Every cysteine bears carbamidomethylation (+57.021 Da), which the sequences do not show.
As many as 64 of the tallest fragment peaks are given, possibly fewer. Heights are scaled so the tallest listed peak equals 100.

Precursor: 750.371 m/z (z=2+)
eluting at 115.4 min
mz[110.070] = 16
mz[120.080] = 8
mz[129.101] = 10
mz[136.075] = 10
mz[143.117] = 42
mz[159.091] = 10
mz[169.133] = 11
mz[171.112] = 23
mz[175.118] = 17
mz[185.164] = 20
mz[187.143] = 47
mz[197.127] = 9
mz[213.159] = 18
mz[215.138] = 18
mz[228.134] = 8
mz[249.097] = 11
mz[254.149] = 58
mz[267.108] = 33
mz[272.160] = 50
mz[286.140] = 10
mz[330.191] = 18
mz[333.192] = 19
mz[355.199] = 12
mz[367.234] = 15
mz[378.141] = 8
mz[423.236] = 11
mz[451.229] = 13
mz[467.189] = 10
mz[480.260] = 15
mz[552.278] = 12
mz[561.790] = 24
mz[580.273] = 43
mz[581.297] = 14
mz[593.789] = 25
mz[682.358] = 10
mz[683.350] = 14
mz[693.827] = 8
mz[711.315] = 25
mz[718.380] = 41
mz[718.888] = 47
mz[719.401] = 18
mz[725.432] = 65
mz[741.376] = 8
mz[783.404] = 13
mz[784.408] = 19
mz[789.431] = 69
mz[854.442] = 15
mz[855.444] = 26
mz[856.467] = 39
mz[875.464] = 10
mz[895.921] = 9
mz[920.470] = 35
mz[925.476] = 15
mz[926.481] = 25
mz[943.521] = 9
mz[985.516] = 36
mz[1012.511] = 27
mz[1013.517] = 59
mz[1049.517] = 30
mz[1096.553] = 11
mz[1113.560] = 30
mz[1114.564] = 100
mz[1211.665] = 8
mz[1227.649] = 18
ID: IAEHEMPGLM(ox)SLR, 99%
Mods: oxidation on M10; Calculated monoisotopic mass: 1498.7272 Da; Backbone bonds with an ion: 6 of 12; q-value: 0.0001
Explained peaks: 175.12 y1 +R, 789.43 y7, 920.47 y8 +M, 1049.52 y9 +E, 593.79 y10^2 +H, 693.83 y12^2 +AE, 451.23 b4, 580.27 b5 +E, 711.32 b6 +M, 725.43 y7-CH4SO, 856.47 y8-CH4SO, 985.52 y9-CH4SO, 561.79 y10-CH4SO^2, 423.24 a4, 552.28 a5, 741.38 parent-H2O^2, 110.07 Imm-H

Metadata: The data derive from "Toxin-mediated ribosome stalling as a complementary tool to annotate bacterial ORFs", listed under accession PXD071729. The sample derives from Mycobacterium tuberculosis H37Rv. Proteins were proteolysed with trypsin. Spectrometer: Orbitrap Eclipse.